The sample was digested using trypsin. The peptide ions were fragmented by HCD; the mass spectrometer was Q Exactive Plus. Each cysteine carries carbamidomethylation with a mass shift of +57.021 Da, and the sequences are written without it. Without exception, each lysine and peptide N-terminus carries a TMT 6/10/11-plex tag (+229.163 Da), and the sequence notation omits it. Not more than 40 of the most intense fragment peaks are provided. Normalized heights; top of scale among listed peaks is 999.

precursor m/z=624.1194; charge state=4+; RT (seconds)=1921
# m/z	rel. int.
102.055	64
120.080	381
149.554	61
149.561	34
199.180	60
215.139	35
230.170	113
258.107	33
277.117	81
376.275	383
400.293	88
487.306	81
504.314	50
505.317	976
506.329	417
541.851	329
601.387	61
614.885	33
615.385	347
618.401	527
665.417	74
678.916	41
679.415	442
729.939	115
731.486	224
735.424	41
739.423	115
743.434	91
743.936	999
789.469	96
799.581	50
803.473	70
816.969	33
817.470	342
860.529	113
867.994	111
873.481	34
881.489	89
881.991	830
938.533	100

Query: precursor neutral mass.
2492.448 Da, which is the difference m/z − 1.00728 multiplied by 4.

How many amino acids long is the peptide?
It contains 15 residues.

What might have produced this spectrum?
VLKPDAFQEFELIEK
Chance of being right: 99%

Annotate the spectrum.
b9^2 = 743.936, y2 = 505.317, b11^2 = 881.991, y3 = 618.401, b8^2 = 679.415, b5^2 = 506.329, y1 = 376.275, imm F = 120.080, b7^2 = 615.385, b10^2 = 817.470, b6^2 = 541.851, y4 = 731.486, cleaved tag = 230.170, y5 = 860.529, b12^2 = 938.533, b3^2 = 400.293, y2-H2O = 487.306, int. EF = 277.117, imm E = 102.055, b3 = 799.581, b9-NH3^2 = 735.424, b11-NH3^2 = 873.481, int. QE = 258.107

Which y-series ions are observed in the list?
y1, y2, y3, y4 and y5.

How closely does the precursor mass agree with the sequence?
We calculate m/z 624.1198, so the error is -0.6 ppm.

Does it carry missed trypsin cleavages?
Count: 0.